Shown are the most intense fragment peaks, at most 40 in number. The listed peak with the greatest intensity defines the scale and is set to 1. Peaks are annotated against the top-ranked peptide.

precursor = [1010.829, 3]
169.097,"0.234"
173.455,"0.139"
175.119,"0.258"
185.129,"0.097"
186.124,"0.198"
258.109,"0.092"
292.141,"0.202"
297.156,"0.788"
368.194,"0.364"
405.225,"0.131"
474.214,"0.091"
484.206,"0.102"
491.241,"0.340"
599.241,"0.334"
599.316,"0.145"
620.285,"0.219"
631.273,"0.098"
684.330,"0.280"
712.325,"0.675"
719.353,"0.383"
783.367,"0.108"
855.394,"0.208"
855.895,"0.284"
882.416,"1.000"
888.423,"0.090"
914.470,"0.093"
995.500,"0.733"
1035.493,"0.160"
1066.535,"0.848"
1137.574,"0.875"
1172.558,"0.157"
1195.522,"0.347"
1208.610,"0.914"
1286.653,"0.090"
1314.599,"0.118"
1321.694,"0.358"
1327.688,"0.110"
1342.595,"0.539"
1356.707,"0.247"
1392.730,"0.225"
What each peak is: 175.119 is y1 +R, 491.241 is y4 +C[Carbamidomethyl]GV, 620.285 is y5 +E, 719.353 is y6 +V, 882.416 is y7 +Y, 995.500 is y8 +I, 1066.535 is y9 +A, 1137.574 is y10 +A, 1208.610 is y11 +A, 1321.694 is y12 +L, 1392.730 is y13 +A, 599.241 is b4, 712.325 is b5 +I, 1195.522 is b9, 1342.595 is b10 +F, 855.394 is b14²⁺, 474.214 is y4-NH3, 684.330 is a5, 1314.599 is a10, 169.097 is internal-PA, 185.129 is internal-AL, 258.109 is internal-QE, 292.141 is internal-PH[Carbamidomethyl], 297.156 is internal-PAQ, 368.194 is internal-PAQA, 405.225 is internal-PH[Carbamidomethyl]I, 484.206 is internal-PQEE, 631.273 is internal-PQEEF, 855.895 is b14²⁺ 13C
Suggested sequence: FC[Carbamidomethyl]PH[Carbamidomethyl]IPQEEFPAQALAAAIYVEC[Carbamidomethyl]GVR (0.65); else [Carbamidomethyl]-FC[Carbamidomethyl]PHIPQEEFPAQALAAAIYVEC[Carbamidomethyl]GVR (0.05)
These differ only in where the modification sits.
Neutral mass: 3029.465 Da

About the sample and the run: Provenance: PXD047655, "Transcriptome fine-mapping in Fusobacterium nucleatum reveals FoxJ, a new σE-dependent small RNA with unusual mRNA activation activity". The sample is from Fusobacterium nucleatum subsp. nucleatum ATCC 23726. Sample conditions: strain: ATCC 23726; material: cells; genome: NZ_CP028109.1. The digest was prepared with trypsin. Mass spectrometer: Orbitrap Fusion. Fragmentation method: HCD.